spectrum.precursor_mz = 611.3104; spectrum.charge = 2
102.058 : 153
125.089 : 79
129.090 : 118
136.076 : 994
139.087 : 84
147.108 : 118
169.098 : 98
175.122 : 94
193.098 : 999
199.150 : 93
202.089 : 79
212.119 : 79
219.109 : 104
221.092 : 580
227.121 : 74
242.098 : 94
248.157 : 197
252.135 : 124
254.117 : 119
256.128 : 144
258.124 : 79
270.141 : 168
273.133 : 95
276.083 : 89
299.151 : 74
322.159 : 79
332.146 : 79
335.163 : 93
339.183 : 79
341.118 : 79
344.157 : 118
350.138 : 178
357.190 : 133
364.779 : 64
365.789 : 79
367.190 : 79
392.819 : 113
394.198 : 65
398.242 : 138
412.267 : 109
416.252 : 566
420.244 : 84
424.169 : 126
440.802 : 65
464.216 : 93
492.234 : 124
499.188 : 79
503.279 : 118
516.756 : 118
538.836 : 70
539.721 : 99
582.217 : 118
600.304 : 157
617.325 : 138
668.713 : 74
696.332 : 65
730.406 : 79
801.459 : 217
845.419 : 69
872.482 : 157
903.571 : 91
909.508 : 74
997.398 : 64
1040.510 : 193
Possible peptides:
* GYEAAINSPATK (prob. 99%)
Modifications: none
Monoisotopic mass: 1220.6037 Da
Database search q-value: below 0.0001
Taxon: Corynebacterium glutamicum
Fragment annotation: 136.076 imm Y, 169.098 int PA, 193.098 a2+, 221.092 b2+, 248.157 y2+, 256.128 int SPA, 350.138 b3+, 357.190 y7-NH3++, 398.242 y4-H2O+, 416.252 y4+, 503.279 y5+, 600.304 y6-NH3+, 617.325 y6+, 730.406 y7+, 801.459 y8+, 872.482 y9+

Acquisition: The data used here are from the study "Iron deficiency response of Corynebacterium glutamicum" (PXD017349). Species of origin: Corynebacterium glutamicum ATCC 13032. The study examines how the soil bacterium Corynebacterium glutamicum adjusts its proteome to iron limitation during growth in glucose minimal medium. Wild-type cells were grown with regular (36 µM) or low (1 µM) iron in biological triplicates, with technical replicates, and harvested in late exponential phase. They were analysed by shotgun nanoLC-MS/MS and SWATH-MS quantification. The sample: strain: ATCC 13032; genotype: wild type; material: cells; medium: glucose minimal medium; time: late exponential phase; treatment: regular iron; dose: 36 µM iron. Protease used: trypsin. The data come from TripleTOF 6600.